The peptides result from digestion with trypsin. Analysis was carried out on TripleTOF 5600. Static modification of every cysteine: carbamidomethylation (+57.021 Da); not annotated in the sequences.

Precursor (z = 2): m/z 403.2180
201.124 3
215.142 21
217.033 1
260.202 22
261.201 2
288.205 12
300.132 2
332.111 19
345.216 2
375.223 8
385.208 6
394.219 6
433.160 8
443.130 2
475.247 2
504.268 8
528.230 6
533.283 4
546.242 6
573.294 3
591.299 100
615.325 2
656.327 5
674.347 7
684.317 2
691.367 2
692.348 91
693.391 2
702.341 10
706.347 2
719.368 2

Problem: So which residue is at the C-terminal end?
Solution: Lysine [K].

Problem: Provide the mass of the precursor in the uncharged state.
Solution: The expression (m/z − 1.00728) × 2 evaluates to 804.421 Da.

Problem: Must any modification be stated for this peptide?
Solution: Modifications to report: none.

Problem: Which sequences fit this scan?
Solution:
- LTSEDLK [0.99]

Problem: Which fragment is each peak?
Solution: y2 = 260.202; y3 = 375.223; y4 = 504.268; y5 = 591.299; y6 = 692.348; b2 = 215.142; b5 = 546.242; y5-H2O = 573.294; y6-H2O = 674.347; b5-H2O = 528.230; p-H2O^2+ = 394.219; SED internal = 332.111; TSED internal = 433.160

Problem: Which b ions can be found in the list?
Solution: b2 and b5.

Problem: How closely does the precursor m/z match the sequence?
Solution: Expected m/z 403.2187; deviation -1.8 ppm.

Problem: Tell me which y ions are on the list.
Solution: y2, y3, y4, y5 and y6.